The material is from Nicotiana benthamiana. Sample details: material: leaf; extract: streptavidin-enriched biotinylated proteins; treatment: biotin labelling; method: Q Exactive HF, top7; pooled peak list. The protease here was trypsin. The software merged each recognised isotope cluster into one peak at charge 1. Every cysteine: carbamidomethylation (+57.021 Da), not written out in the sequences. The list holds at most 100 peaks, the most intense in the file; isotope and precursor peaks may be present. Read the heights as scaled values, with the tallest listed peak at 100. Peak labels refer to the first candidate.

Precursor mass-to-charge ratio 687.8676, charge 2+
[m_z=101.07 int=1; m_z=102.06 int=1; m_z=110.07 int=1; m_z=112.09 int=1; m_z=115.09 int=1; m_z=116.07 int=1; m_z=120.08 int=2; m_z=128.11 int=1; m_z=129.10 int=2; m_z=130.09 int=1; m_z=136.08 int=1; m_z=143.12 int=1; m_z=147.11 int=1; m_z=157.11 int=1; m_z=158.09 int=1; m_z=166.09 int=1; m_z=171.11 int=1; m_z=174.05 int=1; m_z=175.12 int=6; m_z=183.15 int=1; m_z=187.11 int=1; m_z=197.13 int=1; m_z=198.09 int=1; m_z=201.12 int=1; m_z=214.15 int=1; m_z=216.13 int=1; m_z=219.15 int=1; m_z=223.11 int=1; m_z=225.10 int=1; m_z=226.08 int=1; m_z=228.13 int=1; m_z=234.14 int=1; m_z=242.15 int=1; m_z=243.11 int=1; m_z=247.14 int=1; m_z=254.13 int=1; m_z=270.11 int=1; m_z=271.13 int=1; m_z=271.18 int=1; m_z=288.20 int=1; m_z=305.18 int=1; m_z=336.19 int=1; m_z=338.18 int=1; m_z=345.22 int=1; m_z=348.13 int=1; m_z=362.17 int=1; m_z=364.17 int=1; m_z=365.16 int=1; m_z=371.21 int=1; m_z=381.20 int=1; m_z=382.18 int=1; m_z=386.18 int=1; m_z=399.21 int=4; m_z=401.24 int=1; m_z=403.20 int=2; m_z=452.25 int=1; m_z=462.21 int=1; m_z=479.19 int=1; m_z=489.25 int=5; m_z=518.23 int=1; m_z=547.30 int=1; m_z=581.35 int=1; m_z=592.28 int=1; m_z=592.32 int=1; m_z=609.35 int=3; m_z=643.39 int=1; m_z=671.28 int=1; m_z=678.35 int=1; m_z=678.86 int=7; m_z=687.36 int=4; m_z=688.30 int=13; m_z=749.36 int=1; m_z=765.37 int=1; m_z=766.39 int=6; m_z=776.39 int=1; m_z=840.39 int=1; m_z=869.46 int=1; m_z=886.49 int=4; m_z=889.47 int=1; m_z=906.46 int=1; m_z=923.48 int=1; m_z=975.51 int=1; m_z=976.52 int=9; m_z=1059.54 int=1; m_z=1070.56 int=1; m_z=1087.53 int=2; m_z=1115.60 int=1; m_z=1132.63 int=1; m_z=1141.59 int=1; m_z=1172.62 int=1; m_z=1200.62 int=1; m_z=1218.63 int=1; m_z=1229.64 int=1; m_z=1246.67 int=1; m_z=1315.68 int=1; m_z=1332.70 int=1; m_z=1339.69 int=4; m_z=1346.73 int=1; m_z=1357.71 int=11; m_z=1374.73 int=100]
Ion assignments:
175.12: y1 +R
288.20: y2 +I
766.39: y5 +PYW[Dioxidation]
976.52: y7 +PI
1132.63: y8 +R
1246.67: y9 +N
243.11: b2 +QN
399.21: b3 +R
609.35: b5 +PI
869.46: b7 +PY
1087.53: b8 +W[Dioxidation]
1200.62: b9 +I
157.11: y1-H2O
158.09: y1-NH3
271.18: y2-NH3
489.25: y3-NH3
749.36: y5-NH3
1115.60: y8-NH3
1229.64: y9-NH3
225.10: b2-H2O
226.08: b2-NH3
381.20: b3-H2O
382.18: b3-NH3
592.32: b5-NH3
101.07: a1
371.21: a3
581.35: a5
1059.54: a8
1172.62: a9
678.86: p-H2O++
1374.73: p
479.19: int PYW[Dioxidation]
592.28: int IPYW[Dioxidation]
112.09: immonium R-NH3
136.08: immonium Y
Putative peptide: QNRPIPYW[Dioxidation]IR 90%
PTMs: dioxidation on W8; Molecular formula: C63H95N19O16; Monoisotopic mass: 1373.7204 Da; Mass error: +0.2 ppm; Backbone bonds with an ion: 7 of 9; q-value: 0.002; Measured neutral mass: 1373.721 Da